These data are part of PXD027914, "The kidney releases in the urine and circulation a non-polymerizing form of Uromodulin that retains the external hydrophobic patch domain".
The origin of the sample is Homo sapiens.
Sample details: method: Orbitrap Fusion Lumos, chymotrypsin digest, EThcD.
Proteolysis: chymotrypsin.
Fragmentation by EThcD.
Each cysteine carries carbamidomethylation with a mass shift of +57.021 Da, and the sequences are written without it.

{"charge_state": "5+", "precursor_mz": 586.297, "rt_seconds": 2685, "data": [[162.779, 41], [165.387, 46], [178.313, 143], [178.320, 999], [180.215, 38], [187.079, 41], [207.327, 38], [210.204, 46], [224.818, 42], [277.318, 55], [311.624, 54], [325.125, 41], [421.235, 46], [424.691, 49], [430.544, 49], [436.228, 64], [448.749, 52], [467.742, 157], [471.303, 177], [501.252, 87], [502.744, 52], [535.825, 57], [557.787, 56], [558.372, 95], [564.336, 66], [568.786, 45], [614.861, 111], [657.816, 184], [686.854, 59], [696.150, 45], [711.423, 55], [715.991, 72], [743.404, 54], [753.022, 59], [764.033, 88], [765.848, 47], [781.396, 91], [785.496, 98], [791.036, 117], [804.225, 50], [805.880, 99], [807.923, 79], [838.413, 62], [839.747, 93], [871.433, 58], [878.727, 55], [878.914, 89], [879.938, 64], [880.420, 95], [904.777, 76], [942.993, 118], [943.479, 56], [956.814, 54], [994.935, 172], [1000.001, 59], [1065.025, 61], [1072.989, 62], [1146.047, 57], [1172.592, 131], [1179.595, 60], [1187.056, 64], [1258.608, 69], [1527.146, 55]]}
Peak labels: 657.82 z11++ | 753.02 z19+++ | 791.04 z20+++ | 558.37 c5 | 785.50 c7 | 471.30 c8++ | 535.83 c9++ | 564.34 c10++ | 614.86 c11++ | 743.40 c13++ | 807.92 c14++ | 1000.00 c18++ | 838.41 c22+++ | 871.43 c23+++
Matches:
1) VTAIRNLREGTCPEAPTDECKPVKW | 99%
Mods: only the fixed ones
Elemental formula: C125H203N37O40S2
Cleavages seen: 12 of 24
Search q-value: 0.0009
Protein match: Serotransferrin (TF, P02787)
Position in protein: 339-363
Observed mass: 2926.449 Da